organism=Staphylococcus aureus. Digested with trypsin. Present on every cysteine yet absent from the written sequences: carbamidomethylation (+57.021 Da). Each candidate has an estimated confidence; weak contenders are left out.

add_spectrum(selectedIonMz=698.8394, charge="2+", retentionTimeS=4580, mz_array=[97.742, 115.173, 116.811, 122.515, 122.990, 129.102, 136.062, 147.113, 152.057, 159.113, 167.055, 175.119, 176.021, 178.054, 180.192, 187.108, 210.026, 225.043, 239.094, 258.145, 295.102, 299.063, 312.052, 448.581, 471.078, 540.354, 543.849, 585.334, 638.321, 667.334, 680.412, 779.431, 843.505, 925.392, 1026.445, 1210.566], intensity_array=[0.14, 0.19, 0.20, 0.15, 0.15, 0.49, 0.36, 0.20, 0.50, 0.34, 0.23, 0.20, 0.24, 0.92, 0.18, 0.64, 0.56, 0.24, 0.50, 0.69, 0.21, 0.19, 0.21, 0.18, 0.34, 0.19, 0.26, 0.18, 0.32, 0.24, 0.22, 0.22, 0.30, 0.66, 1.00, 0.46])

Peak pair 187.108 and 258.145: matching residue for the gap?
Difference 71.037, in line with alanine (A) (residue mass 71.037).

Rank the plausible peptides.
SVALTGDDSVNYR
Chance of being right: 0.99

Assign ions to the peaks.
y9+ at 1026.45; b3+ at 258.15; y8+ at 925.39; b2+ at 187.11; y11+ at 1210.57; a2+ at 159.11; y5+ at 638.32; y1+ at 175.12

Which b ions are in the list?
b2 and b3.

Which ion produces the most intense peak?
m/z 1026.445 is due to y9+, that is, the last 9 residues (TGDDSVNYR), charge 1+.